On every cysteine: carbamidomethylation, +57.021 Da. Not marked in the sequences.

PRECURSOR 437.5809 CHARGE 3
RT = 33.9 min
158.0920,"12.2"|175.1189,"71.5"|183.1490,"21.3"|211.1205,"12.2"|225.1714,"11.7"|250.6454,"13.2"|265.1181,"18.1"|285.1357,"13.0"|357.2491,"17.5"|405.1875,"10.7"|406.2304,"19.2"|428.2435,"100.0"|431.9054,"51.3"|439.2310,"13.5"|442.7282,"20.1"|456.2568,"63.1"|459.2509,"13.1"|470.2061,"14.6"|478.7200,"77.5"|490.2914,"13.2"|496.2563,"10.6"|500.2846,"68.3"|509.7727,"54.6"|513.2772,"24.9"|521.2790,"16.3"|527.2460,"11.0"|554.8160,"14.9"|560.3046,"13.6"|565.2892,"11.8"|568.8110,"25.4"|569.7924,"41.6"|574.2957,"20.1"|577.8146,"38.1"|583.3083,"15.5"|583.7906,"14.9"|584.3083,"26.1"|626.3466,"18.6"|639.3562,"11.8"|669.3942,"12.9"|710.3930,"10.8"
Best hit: RLADGAARPVER (99%)
Modified residues: none; Calculated mass: 1309.7215 Da; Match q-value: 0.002; Source protein: PAN domain protein (SPO0133, Q5LWT4); Location: 803-814; Species: Ruegeria pomeroyi; Observed mass: 1309.721 Da; Order not fixed by the main ion series: A3-D4, A7-R8, P9-E11
Assignments:
428.2435	y8 2+
175.1189	y1
500.2846	y4
456.2568	b4
431.9054	precursor-NH3 3+
577.8146	y11 2+
584.3083	b6
568.8110	b11 2+
513.2772	b5
406.2304	b8 2+
521.2790	y10 2+
560.3046	b11-NH3 2+
439.2310	b4-NH3
250.6454	y4 2+
158.0920	y1-NH3
639.3562	y5-NH3
710.3930	y6-NH3
496.2563	b5-NH3

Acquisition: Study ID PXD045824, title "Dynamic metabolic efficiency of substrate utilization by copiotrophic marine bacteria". Species listed for the study: Alteromonas macleodii and Ruegeria pomeroyi DSS-3. Sample details: strain: DSS-3; material: cells; medium: glucose + acetate. Cleaved with trypsin. MS used: Orbitrap Fusion.